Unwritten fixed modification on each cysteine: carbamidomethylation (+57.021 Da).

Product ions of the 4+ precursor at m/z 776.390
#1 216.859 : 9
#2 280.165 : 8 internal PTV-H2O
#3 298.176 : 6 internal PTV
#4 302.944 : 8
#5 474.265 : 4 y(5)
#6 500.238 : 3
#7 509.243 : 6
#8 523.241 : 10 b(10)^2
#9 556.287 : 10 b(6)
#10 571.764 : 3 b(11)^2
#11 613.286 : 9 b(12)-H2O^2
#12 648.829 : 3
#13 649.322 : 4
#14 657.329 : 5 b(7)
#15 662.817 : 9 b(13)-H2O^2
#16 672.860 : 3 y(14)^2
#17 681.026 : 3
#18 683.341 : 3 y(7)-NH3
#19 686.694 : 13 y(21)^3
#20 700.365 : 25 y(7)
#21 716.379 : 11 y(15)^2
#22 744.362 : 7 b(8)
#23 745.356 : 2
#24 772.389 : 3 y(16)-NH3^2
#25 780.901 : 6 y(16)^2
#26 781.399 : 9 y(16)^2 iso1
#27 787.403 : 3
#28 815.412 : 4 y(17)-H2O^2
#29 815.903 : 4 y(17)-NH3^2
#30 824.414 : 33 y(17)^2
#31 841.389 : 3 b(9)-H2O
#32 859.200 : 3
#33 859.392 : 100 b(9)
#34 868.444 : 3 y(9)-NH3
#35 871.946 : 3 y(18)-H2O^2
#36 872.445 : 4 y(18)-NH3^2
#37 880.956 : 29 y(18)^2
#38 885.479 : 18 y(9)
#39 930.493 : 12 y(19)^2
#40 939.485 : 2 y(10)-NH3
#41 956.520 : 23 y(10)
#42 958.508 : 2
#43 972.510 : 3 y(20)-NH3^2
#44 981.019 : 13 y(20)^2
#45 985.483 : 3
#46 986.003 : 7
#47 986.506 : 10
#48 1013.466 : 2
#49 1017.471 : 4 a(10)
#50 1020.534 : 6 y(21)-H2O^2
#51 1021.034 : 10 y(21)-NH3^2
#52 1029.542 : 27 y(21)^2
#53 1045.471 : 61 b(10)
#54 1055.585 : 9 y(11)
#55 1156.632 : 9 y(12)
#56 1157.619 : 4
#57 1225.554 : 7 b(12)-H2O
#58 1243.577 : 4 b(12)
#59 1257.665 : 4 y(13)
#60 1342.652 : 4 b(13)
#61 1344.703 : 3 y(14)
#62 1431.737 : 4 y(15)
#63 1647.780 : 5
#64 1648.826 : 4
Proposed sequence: RVGAGDTSDWPTVLSESSTTVAGKPEKGNGV, confident, 99%
Modified residues: none | Intensity explained: 87% | Backbone bonds with an ion: 19 of 30 | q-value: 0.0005 | Source protein: Spindlin interactor and repressor of chromatin-binding protein (SPINDOC, Q9BUA3) | Protein positions: 351-381 | Organism: Homo sapiens | Measured neutral mass: 3101.531 Da

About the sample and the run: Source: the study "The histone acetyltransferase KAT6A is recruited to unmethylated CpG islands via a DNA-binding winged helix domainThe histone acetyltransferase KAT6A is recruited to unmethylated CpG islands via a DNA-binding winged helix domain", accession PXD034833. The sample was obtained from Homo sapiens. Affinity purification–mass spectrometry to identify interaction partners of the histone acetyltransferase KAT6A. FLAG-HA-tagged wild-type KAT6A, a winged helix WH1 KQ-AA DNA-binding mutant and a FLAG-HA-GFP control were stably expressed in HEK293 cells and immunoprecipitated, in biological triplicates. The sample: strain: HEK293; material: cells; extract: FLAG immunoprecipitation. Proteolysis was carried out with trypsin. Fragmentation: HCD; instrument: Q Exactive HF.